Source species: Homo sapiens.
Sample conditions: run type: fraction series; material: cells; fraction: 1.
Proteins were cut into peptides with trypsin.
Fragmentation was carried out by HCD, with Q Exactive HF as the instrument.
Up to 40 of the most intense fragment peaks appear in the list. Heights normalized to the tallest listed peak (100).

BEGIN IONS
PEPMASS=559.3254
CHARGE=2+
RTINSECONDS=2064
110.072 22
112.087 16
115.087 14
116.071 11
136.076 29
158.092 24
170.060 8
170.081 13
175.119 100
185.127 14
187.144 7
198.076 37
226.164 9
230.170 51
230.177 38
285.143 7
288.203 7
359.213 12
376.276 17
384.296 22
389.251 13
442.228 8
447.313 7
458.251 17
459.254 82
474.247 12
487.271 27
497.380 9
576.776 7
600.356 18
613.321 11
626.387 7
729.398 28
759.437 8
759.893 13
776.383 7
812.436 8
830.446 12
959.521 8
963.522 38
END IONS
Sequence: [+229.1629]-EQLETLR
Confidence: tentative
Could also be: [+229.1629]-EQIETLR [tentative]
Measured neutral mass: 1116.636 Da
Annotated peaks for the leading candidate:
ion	m/z
y1	175.12
tag ion	230.17
b4	729.40
b2	487.27
y1-NH3	158.09
b3	600.36
R-NH3 immonium	112.09
y3	389.25
b1	359.21
b5	830.45
y6	759.44
b5-H2O	812.44
y2	288.20